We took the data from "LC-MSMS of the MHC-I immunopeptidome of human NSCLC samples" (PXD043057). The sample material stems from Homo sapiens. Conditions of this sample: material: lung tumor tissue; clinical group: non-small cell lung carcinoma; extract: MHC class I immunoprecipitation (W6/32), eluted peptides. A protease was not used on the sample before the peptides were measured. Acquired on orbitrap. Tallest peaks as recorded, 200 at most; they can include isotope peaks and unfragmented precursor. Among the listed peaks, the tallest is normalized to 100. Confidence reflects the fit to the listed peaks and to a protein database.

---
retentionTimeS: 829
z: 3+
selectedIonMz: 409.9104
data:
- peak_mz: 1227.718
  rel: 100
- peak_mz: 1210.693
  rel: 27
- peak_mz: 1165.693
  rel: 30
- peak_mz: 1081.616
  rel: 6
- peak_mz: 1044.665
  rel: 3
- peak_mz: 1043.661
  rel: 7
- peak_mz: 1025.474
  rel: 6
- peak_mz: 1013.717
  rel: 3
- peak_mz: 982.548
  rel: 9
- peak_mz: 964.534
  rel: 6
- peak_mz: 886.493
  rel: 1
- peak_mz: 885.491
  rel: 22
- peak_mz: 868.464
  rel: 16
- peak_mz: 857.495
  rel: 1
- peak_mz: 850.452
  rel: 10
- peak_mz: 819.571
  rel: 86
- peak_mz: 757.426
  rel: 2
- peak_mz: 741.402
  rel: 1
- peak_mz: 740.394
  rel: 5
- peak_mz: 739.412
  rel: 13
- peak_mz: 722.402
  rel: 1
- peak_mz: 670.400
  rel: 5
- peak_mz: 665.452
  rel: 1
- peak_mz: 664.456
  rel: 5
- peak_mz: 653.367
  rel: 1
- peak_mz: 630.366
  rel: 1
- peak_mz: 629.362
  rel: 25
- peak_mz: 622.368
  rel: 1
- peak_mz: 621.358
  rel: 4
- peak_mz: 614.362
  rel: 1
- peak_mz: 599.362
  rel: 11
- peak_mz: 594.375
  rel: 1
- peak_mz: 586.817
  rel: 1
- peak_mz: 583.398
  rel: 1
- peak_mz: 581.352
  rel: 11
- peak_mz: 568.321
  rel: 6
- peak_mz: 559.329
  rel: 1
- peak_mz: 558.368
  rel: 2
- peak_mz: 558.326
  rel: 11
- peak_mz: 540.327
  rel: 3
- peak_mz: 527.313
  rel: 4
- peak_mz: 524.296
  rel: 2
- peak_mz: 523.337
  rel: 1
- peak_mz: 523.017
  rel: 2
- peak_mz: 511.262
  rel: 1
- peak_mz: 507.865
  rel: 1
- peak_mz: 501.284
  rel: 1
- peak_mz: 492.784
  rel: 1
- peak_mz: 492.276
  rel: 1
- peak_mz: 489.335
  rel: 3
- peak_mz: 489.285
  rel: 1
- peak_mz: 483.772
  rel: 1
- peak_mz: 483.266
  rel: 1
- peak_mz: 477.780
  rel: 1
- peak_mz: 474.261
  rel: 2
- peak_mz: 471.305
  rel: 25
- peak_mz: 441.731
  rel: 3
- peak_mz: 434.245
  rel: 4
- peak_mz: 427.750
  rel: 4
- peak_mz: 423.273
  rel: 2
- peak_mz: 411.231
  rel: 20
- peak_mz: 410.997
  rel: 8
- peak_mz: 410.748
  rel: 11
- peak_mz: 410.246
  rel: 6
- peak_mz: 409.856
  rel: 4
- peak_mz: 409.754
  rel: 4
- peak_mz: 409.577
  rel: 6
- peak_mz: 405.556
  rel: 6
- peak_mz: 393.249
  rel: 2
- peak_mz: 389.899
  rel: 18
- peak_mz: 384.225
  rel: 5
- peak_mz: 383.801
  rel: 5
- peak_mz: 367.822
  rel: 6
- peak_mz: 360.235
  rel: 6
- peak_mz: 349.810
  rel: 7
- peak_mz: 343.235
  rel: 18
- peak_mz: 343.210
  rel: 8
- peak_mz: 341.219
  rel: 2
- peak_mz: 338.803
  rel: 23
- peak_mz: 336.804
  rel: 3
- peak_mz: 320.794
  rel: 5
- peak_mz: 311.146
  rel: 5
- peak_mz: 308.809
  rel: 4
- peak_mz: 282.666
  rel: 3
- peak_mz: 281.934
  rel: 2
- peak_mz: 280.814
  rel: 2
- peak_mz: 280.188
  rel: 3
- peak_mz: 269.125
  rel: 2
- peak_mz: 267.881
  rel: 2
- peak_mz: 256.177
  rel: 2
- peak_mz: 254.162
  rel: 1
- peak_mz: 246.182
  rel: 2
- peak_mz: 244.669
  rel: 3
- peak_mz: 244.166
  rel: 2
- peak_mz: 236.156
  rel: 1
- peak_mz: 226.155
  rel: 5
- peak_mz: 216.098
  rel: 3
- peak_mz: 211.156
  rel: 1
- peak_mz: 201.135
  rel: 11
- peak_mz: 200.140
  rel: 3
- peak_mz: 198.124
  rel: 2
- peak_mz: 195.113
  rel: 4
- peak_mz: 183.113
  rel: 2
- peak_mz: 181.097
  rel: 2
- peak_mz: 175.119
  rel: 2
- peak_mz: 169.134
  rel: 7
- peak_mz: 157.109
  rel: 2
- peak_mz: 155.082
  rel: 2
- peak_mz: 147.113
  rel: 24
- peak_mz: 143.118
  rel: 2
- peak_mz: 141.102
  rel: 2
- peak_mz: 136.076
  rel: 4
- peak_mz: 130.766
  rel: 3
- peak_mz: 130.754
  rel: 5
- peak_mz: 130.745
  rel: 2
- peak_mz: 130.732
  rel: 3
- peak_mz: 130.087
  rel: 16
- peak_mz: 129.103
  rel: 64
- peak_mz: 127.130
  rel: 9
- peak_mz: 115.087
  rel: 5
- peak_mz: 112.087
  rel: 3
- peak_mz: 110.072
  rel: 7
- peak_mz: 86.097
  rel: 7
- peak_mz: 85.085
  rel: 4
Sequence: RVSKQASQPVK
Probability correct: 0.99
Molecular formula: C52H94N18O16
Monoisotopic mass: 1226.7095 Da
Share of listed intensity explained: 43%
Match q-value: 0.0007
Taxon: Homo sapiens
Marked peaks: {"147.11": "y1 +K", "246.18": "y2 +V", "343.24": "y3 +P", "558.33": "y5 +SQ", "629.36": "y6 +A", "256.18": "b2 +RV", "343.21": "b3 +S", "471.31": "b4 +K", "236.16": "b4^2", "599.36": "b5 +Q", "670.40": "b6 +A", "757.43": "b7 +S", "885.49": "b8 +Q", "982.55": "b9 +P", "1081.62": "b10 +V", "129.10": "y1-H2O", "130.09": "y1-NH3", "581.35": "b5-H2O", "868.46": "b8-NH3", "434.25": "b8-H2O^2", "964.53": "b9-H2O", "483.27": "b9-NH3^2", "857.50": "a8", "614.36": "p^2", "1227.72": "p", "112.09": "imm R-NH3", "559.33": "y5+i", "630.37": "y6+i", "886.49": "b8+i"}